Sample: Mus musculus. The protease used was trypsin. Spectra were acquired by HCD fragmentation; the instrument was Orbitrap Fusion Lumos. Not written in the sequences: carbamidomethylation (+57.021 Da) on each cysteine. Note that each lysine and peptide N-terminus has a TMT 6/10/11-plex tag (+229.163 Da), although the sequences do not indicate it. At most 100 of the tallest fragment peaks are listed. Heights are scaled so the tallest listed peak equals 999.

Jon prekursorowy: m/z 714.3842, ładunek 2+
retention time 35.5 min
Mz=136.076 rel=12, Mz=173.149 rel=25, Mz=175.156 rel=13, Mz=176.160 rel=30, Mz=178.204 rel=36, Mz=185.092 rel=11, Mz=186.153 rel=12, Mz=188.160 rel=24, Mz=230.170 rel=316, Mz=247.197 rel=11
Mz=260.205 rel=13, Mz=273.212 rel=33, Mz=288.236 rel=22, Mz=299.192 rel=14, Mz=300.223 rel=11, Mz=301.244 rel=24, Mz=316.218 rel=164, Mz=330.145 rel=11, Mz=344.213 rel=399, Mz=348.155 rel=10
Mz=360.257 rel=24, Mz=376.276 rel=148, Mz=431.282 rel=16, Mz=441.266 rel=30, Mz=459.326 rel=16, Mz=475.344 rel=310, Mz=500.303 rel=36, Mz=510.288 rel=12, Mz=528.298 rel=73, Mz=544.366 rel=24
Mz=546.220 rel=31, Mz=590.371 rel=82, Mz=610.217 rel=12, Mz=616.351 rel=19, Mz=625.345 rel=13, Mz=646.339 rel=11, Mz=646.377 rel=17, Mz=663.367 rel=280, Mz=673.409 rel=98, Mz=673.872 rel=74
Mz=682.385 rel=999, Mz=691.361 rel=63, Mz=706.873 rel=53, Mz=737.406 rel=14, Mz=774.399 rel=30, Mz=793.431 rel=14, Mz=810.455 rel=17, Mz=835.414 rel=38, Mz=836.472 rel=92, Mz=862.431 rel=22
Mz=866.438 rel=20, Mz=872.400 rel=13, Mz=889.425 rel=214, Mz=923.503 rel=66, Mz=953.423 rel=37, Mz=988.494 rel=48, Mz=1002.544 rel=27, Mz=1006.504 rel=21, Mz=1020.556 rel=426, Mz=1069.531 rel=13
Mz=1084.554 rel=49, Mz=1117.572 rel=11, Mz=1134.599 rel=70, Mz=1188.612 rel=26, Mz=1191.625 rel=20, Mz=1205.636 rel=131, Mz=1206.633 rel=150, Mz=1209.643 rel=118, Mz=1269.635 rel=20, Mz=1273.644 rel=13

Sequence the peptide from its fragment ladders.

Precursor m/z 714.3842 at 2+ works out to 1426.754 Da neutral mass.

The y-ion series, read from the C-terminus, with a start of 19.018 (water plus a proton):
y1 376.276: +357.258 = K(+229.16)
y2 475.344: +99.068 = V
y3 590.371: +115.027 = D
y4 737.406: +147.035 = M(+15.99)
y? 1084.554: +347.148 = a gap, not read here
From the last y ion to the whole peptide (MH+): 343.21 = N with the terminal +229.16

b ladder as read from the N-terminus, with a proton (1.007) as the base:
b1 344.213: +343.206 = N with the terminal +229.16
b2 441.266: +97.053 = P
b3 528.298: +87.032 = S
b4 691.361: +163.063 = Y
b6 953.423: +262.062 = a gap that may be D + M(+15.99), or M + M (this step gives no order)
Last b ion to whole peptide (MH+, less water): 456.33 = a gap that may be K(+229.16) + V (this step gives no order)

Calculated mass 1426.753 Da; matched peptide NPSYM[Oxidation]DVK.

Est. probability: 0.99
Labelled peaks: 136.076 Y immonium | 230.170 tag ion | 316.218 a(1)+ | 330.145 internal-PSY-H2O | 344.213 b(1)+ | 348.155 internal-PSY | 376.276 y(1)+ | 441.266 b(2)+ | 475.344 y(2)+ | 500.303 a(3)+ | 510.288 b(3)-H2O+ | 528.298 b(3)+ | 590.371 y(3)+ | 610.217 internal-PSYM[Oxidation]D | 663.367 a(4)+ | 673.409 y(4)-CH4SO+ | 682.385 parent-CH4SO++ | 691.361 b(4)+ | 737.406 y(4)+ | 774.399 b(5)-CH4SO+ | 836.472 y(5)-CH4SO+ | 889.425 b(6)-CH4SO+ | 923.503 y(6)-CH4SO+ | 953.423 b(6)+ | 988.494 b(7)-CH4SO+ | 1020.556 y(7)-CH4SO+ | 1084.554 y(7)+